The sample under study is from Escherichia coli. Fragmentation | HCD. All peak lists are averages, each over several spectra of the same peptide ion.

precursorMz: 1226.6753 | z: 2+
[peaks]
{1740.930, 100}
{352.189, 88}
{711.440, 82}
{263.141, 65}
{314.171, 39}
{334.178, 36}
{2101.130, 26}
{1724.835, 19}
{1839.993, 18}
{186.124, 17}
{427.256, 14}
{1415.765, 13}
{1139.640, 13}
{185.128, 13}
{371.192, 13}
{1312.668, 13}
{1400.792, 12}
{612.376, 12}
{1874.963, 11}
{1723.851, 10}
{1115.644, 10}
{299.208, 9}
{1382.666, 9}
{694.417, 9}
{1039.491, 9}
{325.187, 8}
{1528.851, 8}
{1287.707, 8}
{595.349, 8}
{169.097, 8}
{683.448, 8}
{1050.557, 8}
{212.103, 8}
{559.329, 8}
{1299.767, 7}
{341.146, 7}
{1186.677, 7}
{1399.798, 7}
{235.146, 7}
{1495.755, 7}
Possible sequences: {"AIEIK[Carboxymethyl]VPDIGADEVEITEILVK": "probable"}
Molecular formula: C110H186N24O38 | Theoretical neutral mass: 2451.3360 Da | Backbone bonds with an ion: 8 of 21 | Protein: Dihydrolipoyllysine-residue acetyltransferase component of pyruvate dehydrogenase complex (aceF, P06959) | Protein positions: 2-23
Fragment annotation: 185.13 is b2; 314.17 is b3; 427.26 is b4; 595.35 is b5-H2O; 694.42 is b6-H2O; 1287.71 is y11; 1415.77 is y13; 1528.85 is y14; 1740.93 is y16; 1839.99 is y17